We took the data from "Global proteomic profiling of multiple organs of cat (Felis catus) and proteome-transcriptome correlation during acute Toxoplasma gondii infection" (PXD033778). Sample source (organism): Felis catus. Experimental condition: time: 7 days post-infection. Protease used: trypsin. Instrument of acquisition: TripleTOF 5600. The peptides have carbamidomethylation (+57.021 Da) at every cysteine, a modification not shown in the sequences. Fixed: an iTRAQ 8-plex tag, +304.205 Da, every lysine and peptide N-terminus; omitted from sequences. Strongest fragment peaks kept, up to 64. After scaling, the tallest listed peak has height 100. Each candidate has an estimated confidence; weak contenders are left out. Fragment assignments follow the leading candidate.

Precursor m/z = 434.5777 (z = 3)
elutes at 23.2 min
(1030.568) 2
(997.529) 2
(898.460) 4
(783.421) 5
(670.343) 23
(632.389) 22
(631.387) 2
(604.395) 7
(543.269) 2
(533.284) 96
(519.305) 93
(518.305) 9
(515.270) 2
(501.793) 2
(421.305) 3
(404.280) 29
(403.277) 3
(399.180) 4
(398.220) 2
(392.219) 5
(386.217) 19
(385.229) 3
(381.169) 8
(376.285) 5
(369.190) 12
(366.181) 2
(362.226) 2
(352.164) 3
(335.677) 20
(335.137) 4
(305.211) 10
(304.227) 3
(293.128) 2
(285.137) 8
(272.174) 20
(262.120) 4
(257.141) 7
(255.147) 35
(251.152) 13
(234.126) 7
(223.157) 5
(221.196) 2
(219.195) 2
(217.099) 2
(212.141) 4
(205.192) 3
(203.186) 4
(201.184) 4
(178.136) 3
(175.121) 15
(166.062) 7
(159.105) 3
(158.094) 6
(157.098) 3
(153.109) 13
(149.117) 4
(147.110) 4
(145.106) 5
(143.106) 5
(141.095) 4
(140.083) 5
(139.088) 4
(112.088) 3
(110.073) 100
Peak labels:
y1 +R 175.121
y2 +P 272.174
y3 +N 386.217
y4 +F 533.284
y5 +H 670.343
y5^2 335.677
y6 +L 783.421
y6^2 392.219
y7 +D 898.460
b1 +V 404.280
b2 +D 519.305
b3 +L 632.389
b4^2 +H 385.229
b6 +FN 1030.568
y1-NH3 158.094
y2-NH3 255.147
y3-NH3 369.190
y4-H2O 515.270
a1 376.285
a3 604.395
int LH-CO 223.157
int FN-CO 234.126
int LH 251.152
int HF-CO 257.141
int FN 262.120
int HF 285.137
int DLH 366.181
int LHF 398.220
int HFN 399.180
imm H 110.073
imm R-NH3 112.088
tag ion 305.211
Candidate: VDLHFNPR, probability 99%
PTMs: only the fixed ones | Calculated monoisotopic mass: 1300.7195 Da | Precursor mass error: -6.3 ppm | Matched intensity: 82% | Bond coverage: 7 of 7 | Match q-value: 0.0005 | Source protein: Galectin (LGALS2, A0ABI7ZHP8) | Protein positions: 74-81 | Organism: Felis catus | Precursor neutral mass: 1300.711 Da | Residues the ladder does not order: none